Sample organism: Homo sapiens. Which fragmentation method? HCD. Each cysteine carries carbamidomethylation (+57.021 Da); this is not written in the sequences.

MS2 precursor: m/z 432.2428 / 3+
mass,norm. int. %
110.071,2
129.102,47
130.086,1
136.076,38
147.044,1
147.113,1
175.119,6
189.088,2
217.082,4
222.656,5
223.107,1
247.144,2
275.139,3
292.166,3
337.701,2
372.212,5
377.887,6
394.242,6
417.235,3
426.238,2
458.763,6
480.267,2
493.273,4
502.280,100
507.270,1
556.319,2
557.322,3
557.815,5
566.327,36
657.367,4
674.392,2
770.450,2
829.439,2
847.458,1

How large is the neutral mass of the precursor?
Evaluating 3 × (m/z − 1.00728) gives 1293.707 Da.

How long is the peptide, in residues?
The peptide is 10 residues long.

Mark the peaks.
136.076  imm(Y)
175.119  y1
189.088  internal SE-CO
217.082  internal SE
222.656  y3++
275.139  b2-NH3
292.166  b2
337.701  y5++
377.887  y9+++
394.242  y6++
426.238  precursor-H2O+++
458.763  y7++
493.273  y8-H2O++
502.280  y8++
556.319  y4-NH3
557.322  y9-H2O++
557.815  y9-NH3++
566.327  y9++
657.367  y5-NH3
674.392  y5
770.450  y6-NH3

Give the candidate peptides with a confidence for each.
YKSEITELRR
Assignment confidence: very high
Runners-up: n/a